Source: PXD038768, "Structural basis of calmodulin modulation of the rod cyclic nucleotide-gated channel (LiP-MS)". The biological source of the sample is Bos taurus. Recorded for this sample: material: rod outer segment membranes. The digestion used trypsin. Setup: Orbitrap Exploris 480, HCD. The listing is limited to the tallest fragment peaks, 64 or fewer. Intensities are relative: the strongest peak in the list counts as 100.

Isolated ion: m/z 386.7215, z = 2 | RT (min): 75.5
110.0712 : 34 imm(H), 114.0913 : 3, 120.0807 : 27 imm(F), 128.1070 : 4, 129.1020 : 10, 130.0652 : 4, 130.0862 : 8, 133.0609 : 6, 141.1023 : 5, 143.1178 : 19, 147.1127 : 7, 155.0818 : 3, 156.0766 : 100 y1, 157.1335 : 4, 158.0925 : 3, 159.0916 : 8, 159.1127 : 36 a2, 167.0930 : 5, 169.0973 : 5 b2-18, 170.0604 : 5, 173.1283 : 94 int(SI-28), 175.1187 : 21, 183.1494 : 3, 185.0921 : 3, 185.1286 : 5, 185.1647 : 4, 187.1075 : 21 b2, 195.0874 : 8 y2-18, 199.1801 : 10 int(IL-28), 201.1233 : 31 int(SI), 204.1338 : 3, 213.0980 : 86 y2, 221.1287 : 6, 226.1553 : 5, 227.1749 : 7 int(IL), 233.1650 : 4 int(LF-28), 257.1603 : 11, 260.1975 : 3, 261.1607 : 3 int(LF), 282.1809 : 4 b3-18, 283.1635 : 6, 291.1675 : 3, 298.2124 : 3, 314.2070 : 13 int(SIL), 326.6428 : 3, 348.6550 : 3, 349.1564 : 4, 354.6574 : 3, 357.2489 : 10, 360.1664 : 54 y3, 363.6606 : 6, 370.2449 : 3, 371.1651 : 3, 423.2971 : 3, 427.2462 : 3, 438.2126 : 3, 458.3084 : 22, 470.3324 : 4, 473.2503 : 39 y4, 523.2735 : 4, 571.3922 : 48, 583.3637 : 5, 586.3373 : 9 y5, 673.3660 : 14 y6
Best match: VSILFGH - 99%
Modified residues: none
Molecular formula: C37H57N9O9
Precursor error: +0.7 ppm
Cleavages seen: 6 of 6
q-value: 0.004
Protein match: Guanine nucleotide-binding protein subunit beta-5 (GNB5, A0A3S5ZPL0)
Taxon: Bos taurus
Termini: one end was not made by the enzyme
Order not fixed by the main ion series: none